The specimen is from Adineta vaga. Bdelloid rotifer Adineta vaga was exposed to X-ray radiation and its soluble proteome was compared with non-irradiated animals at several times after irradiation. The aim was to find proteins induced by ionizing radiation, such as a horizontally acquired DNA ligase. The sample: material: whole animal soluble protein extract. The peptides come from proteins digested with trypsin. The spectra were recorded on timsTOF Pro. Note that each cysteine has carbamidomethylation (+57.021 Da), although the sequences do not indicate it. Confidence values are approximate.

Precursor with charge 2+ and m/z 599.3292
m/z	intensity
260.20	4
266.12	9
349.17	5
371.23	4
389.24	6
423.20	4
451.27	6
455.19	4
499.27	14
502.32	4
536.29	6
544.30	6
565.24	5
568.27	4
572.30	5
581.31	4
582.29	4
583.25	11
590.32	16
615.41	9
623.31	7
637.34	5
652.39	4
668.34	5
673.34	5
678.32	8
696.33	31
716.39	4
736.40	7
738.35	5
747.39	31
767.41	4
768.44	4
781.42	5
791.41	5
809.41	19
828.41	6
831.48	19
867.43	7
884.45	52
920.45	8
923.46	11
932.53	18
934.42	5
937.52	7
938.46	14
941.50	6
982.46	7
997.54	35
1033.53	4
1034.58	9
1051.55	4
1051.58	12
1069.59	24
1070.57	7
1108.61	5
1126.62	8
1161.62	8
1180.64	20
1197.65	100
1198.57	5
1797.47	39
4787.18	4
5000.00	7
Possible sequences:
1. TVIHGDLLSDK (very high)
Mods: none
Calculated mass: 1196.6401 Da
Precursor mass error: +3.1 ppm
Intensity explained: 43%
Neutral mass: 1196.644 Da
Marked peaks: 1197.65 parent | 884.45 y8 | 997.54 y9 | 747.39 y7 | 831.48 b8-H2O | 590.32 parent-H2O++ | 499.27 y9++ | 867.43 y8-NH3 | 623.31 b6 | 736.40 b7 | 451.27 b4 | 673.34 y6-NH3 | 349.17 y3 | 423.20 internal IHGD | 1051.55 b10 | 1033.53 b10-H2O